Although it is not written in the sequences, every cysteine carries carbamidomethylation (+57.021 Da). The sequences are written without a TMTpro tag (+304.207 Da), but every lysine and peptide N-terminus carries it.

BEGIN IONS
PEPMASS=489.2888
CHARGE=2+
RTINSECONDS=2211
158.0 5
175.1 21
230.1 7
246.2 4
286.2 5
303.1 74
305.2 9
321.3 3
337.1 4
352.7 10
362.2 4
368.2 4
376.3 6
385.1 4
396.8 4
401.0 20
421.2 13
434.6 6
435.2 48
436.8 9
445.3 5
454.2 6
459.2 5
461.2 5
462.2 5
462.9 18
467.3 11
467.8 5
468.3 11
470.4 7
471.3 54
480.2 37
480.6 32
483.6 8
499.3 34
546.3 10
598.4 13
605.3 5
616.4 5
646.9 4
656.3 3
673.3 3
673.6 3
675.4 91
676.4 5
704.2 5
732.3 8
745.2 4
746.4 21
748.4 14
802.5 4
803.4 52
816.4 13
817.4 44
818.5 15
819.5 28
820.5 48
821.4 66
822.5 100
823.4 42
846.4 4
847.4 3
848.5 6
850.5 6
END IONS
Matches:
- GVDVGAR	tentative
Peak labels:
mz,ion
158.0,y1-NH3
175.1,y1
246.2,y2
286.2,y3-NH3
303.1,y3
362.2,b1
385.1,y4-NH3
461.2,b2
480.2,precursor-H2O 2+
598.4,y6-H2O
616.4,y6
675.4,b4
676.4,b4 isotope
732.3,b5
803.4,b6

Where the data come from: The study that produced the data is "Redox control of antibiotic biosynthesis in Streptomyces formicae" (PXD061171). The sample was obtained from Streptomyces formicae. Proteins were cut into peptides with trypsin. These are CID spectra acquired on Orbitrap Eclipse. Low-resolution MS/MS; allow 0.5 m/z on fragment masses.